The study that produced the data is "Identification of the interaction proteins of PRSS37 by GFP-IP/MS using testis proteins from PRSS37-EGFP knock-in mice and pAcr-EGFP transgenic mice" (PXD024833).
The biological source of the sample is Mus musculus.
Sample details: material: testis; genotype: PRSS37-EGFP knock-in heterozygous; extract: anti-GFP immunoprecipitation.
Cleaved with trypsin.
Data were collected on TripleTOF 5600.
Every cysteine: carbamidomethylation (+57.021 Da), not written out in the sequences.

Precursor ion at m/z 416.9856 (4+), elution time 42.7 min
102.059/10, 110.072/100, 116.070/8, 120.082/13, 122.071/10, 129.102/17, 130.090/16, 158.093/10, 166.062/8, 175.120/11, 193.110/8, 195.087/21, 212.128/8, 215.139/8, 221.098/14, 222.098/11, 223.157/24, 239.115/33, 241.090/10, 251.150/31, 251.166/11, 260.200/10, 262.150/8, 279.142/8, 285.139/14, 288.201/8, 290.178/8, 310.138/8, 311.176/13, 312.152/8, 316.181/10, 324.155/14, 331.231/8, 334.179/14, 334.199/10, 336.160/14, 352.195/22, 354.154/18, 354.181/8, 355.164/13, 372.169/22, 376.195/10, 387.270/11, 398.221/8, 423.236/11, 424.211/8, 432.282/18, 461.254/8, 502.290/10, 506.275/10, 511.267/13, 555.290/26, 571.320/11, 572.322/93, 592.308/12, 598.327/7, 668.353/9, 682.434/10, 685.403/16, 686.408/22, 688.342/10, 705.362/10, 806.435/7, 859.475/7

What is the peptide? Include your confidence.
ITHLGNSLM[Oxidation]HLTALK (confidence 0.99)

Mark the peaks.
110.072  immonium H
572.322  y10++
352.195  b3
432.282  y4
129.102  y1-H2O
511.267  internal LM[Oxidation]HL
592.308  y11-NH3++
423.236  internal HLTA
705.362  b7-H2O
682.434  y6
260.200  y2
215.139  b2
331.231  y3

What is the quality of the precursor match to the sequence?
The m/z calculates to 416.9843, so the error is +3.2 ppm.

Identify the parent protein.
Centrosomal protein of 72 kDa (Cep72, Q9D3R3), residues 42 to 56.

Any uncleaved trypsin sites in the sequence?
It has none.

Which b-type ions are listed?
b2 and b3.